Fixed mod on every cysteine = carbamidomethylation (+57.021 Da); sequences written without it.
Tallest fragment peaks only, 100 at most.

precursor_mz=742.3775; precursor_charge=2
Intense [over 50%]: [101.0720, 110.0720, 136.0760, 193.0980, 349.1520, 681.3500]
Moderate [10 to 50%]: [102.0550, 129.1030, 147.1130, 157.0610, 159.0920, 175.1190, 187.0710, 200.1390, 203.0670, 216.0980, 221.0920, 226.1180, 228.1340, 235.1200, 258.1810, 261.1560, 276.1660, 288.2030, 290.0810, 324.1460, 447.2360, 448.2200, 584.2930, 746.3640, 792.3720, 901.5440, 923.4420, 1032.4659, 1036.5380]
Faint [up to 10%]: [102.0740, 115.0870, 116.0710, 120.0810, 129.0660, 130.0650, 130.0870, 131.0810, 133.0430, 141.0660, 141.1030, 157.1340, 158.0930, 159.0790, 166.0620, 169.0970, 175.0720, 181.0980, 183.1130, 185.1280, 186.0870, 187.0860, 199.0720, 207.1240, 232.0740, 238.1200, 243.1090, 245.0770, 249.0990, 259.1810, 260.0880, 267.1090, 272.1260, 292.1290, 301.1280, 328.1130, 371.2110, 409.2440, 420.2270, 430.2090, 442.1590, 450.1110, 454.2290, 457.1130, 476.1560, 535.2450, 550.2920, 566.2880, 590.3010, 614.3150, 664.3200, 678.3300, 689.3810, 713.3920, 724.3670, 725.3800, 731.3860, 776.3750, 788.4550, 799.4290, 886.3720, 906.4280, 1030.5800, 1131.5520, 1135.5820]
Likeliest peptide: GYQVLNQPHWNK
Chance of being right: 99%
Calculated mass: 1482.7368 Da; Explained intensity: 64%; Cleavages seen: 9 of 11; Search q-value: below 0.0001; Protein: NADP-dependent malic enzyme (NCU03651, V5IL35); Protein positions: 263-274
Fragment assignments: immonium Q at 101.07 | immonium Q isotope at 102.07 | immonium H at 110.07 | y1-H2O at 129.10 | y1-NH3 at 130.09 | immonium Y at 136.08 | y1 at 147.11 | immonium W at 159.09 | a2 at 193.10 | int. QV-CO at 200.14 | int. PH-CO at 207.12 | b2 at 221.09 | int. QP at 226.12 | int. QV at 228.13 | int. PH at 235.12 | int. NQ at 243.11 | y2 at 261.16 | int. YQ at 292.13 | int. WN at 301.13 | int. HW at 324.15 | b3 at 349.15 | a4 at 420.23 | b4-H2O at 430.21 | y3 at 447.24 | b4 at 448.22 | int. PHWN at 535.25 | y4-H2O at 566.29 | y4 at 584.29 | y5-NH3 at 664.32 | y5 at 681.35 | y6-NH3 at 792.37 | y7-NH3 at 906.43 | y7 at 923.44 | y8 at 1036.54

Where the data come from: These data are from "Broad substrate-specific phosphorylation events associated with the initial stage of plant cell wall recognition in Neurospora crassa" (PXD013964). The biological source of the sample is Neurospora crassa. Mycelia lysed, reduced, alkylated, trypsin digested, C18 desalted; 200 µg peptides enriched for phosphopeptides by Fe3+-NTA IMAC; label-free LC-MS/MS on Q Exactive (HF) for global and phospho-proteome. Digested with trypsin.